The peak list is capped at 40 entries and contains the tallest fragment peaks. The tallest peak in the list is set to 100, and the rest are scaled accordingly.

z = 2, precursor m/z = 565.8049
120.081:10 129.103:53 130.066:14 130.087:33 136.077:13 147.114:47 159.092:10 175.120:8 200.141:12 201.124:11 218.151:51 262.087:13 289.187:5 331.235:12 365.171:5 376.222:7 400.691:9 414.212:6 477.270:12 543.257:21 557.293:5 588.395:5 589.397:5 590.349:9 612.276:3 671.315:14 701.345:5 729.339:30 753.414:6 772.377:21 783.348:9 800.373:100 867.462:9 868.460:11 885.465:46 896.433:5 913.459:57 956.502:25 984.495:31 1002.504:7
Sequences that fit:
#1 RQEEWALAK, probability 0.99
Mods: none; Theoretical neutral mass: 1129.5880 Da; Bonds covered: 6 of 8; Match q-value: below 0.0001; Precursor neutral mass: 1129.595 Da; Residues the ladder does not order: R1-E3
Assigned peaks: y1 = 147.114, y2 = 218.151, y3 = 331.235, b3 = 414.212, b4 = 543.257, b5 = 729.339, b5 2+ = 365.171, b6 = 800.373, b6 2+ = 400.691, b7 = 913.459, b8 = 984.495, y1-H2O = 129.103, y1-NH3 = 130.087, y2-H2O = 200.141, y2-NH3 = 201.124, b6-NH3 = 783.348, b7-NH3 = 896.433, a5 = 701.345, a6 = 772.377, a7 = 885.465, a8 = 956.502, precursor-NH3 2+ = 557.293, imm W = 159.092

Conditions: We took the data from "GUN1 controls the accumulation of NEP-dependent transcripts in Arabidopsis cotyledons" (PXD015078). The material is from Arabidopsis thaliana. Sample conditions: strain: Col-0; genotype: wild type; material: seedlings (cotyledons); treatment: lincomycin; time: 6 days after sowing; extract: soluble protein fraction. Digestion enzyme: trypsin. Instrument of acquisition: Q Exactive.